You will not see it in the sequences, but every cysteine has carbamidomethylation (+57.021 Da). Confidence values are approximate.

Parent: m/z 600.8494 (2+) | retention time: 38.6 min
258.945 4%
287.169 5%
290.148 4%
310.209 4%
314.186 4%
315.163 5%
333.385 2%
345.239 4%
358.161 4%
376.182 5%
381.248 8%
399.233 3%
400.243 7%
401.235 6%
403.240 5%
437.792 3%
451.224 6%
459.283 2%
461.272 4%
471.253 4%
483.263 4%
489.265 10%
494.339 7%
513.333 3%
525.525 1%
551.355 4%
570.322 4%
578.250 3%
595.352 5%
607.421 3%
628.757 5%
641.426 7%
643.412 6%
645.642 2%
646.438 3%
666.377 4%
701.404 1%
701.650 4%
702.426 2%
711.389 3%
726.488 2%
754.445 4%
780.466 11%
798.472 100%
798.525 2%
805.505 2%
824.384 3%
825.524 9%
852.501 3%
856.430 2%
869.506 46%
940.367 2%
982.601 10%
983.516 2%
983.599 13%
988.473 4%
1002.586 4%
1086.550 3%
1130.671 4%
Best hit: AFLAPVILGN(+0.98)GK - 60%
Precursor neutral mass: 1199.684 Da
Assigned peaks: y4 at 376.182; y5 at 489.265; y8 at 798.472; y9 at 869.506; y10 at 982.601; b4 at 403.240; b8 at 825.524; b3-18 at 314.186; internal LAPV at 381.248

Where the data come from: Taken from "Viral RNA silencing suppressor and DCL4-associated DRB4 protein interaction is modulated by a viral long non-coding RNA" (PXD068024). Sampled organism(s): Nicotiana benthamiana. Experimental condition: material: leaf; treatment: TurboID-EYFP-p14 (bait); extract: streptavidin enrichment of biotinylated proteins; dose: 200 µM biotin; time: 40 h post-infiltration plus 6 h biotin; method: timsTOF Pro 2, DDA. Protein cleavage by trypsin.